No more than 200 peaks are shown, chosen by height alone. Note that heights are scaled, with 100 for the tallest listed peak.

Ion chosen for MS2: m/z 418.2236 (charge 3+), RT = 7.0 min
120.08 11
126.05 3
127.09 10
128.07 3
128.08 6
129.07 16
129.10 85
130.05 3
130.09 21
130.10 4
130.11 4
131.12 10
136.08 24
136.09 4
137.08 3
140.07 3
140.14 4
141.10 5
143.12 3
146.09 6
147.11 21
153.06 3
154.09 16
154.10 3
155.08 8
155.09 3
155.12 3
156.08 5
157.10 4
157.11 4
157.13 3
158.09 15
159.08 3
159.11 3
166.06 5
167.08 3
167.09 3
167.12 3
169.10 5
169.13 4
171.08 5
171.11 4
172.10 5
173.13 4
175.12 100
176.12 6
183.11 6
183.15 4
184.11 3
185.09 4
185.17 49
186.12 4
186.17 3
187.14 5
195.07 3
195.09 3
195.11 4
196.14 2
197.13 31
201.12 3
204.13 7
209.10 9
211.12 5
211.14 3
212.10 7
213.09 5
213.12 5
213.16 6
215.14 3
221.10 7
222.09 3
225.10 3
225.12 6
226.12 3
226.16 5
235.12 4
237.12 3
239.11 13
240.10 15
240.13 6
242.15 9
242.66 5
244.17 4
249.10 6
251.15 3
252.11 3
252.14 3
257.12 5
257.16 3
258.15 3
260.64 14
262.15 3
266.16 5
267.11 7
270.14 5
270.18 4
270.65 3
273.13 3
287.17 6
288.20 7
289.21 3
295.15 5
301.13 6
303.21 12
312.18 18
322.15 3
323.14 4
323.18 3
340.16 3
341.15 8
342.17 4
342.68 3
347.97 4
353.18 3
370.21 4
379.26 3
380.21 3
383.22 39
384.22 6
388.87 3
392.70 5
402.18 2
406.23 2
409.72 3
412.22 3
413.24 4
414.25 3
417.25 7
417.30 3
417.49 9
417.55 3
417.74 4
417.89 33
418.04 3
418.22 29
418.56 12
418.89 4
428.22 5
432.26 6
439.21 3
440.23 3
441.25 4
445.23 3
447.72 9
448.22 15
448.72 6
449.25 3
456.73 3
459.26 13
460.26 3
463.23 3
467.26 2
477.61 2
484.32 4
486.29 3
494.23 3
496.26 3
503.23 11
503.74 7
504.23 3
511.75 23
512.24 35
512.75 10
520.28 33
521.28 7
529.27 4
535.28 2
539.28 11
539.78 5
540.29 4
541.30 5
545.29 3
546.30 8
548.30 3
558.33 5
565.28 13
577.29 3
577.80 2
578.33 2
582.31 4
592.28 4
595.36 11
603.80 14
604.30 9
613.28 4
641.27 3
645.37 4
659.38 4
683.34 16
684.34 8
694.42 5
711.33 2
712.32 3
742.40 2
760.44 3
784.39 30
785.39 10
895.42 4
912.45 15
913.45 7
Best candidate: VLQQTYHAHR - 0.99
Modifications: none
Precursor mass error: +1.4 ppm
Cleavages seen: 9 of 9
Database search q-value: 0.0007
Protein match: Urokinase-type plasminogen activator (PLAU, P00749)
Organism: Homo sapiens
Labelled peaks: y1 = 175.12 | a2 = 185.17 | y3 = 383.22 | y8-17^2 = 512.24 | y4 = 520.28 | y6 = 784.39 | immonium Y = 136.08 | y8-18^2 = 511.75 | y2 = 312.18 | y5 = 683.34 | y7 = 912.45 | y7-17^2 = 448.22 | y1-17 = 158.09 | y4^2 = 260.64 | y6 iso1 = 785.39 | y8-17^2 iso1 = 512.75 | y7-18^2 = 447.72 | int. LQ = 242.15 | int. HA = 209.10 | y5 iso1 = 684.34 | y7 iso1 = 913.45 | y4 iso1 = 521.28 | b2 = 213.16 | y7-17^2 iso1 = 448.72 | int. YH = 301.13 | y3 iso1 = 384.22 | y1 iso1 = 176.12 | y6^2 = 392.70 | int. QQ = 257.12 | y1-18 = 157.11 | y5^2 = 342.17 | int. LQQ = 370.21 | y7-17 = 895.42 | y9^2 = 577.29 | y5^2 iso1 = 342.68 | int. YH-28 = 273.13 | y7^2 = 456.73 | parent-18^3 = 412.22 | immonium Y iso1 = 137.08 | a2 iso1 = 186.17 | int. TYH = 402.18

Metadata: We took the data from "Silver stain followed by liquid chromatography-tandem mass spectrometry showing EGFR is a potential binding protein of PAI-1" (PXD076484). In terms of species, the sample is from Homo sapiens. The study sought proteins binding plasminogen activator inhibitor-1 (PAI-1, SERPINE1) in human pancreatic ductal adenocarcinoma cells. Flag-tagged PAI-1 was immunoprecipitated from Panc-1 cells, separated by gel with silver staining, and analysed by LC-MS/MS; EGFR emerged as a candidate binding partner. Sample details: strain: Panc-1; material: pancreatic ductal adenocarcinoma cells; treatment: pull-down with bait Flag-PAI-1; extract: anti-Flag immunoprecipitate. Proteins were cut into peptides with trypsin. Spectra were acquired by HCD fragmentation; the instrument was Q Exactive Plus.